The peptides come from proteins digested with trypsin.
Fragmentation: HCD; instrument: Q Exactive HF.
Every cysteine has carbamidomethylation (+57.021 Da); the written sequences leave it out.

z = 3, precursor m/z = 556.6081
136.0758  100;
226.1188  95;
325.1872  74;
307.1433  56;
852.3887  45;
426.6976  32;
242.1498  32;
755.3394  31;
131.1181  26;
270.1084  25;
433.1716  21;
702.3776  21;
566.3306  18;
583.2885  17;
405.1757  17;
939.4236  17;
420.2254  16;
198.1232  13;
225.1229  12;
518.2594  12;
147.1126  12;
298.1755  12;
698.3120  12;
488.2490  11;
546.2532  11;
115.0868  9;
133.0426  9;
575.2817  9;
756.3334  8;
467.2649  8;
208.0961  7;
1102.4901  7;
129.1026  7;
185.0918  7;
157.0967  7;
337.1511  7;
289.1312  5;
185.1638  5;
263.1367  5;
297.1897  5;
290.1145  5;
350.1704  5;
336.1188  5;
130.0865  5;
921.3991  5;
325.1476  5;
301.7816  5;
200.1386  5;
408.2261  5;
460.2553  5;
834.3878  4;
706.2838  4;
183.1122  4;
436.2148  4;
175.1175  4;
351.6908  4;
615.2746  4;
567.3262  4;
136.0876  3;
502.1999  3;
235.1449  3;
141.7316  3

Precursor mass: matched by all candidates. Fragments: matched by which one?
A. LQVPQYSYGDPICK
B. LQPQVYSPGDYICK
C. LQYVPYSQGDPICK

B fits best. Series b and y, matched ions: 9 for A, 13 for B and 4 for C.

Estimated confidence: high, 99%
Peak labels: {"129.1026": "y1-18", "130.0865": "y1-17", "133.0426": "imm(C(cam))", "136.0758": "imm(Y)", "147.1126": "y1", "157.0967": "int(SP-28)", "185.0918": "int(SP)", "198.1232": "int(QP-28)", "225.1229": "b2-17", "226.1188": "int(QP)", "235.1449": "int(VY-28)", "242.1498": "b2", "263.1367": "int(VY)", "270.1084": "int(PGD)", "289.1312": "y2-18", "290.1145": "y2-17", "307.1433": "y2", "325.1872": "int(PQV)", "336.1188": "int(GDY)", "350.1704": "int(VYS)", "405.1757": "int(YSPG)", "420.2254": "y3", "426.6976": "y7^2+", "433.1716": "int(PGDY)", "467.2649": "b4", "488.2490": "int(PQVY)", "546.2532": "int(PGDYI)", "566.3306": "b5", "575.2817": "int(PQVYS)", "583.2885": "y4", "698.3120": "y5", "706.2838": "int(PGDYIC)", "755.3394": "y6", "834.3878": "y7-18", "852.3887": "y7", "921.3991": "y8-18", "939.4236": "y8", "1102.4901": "y9"}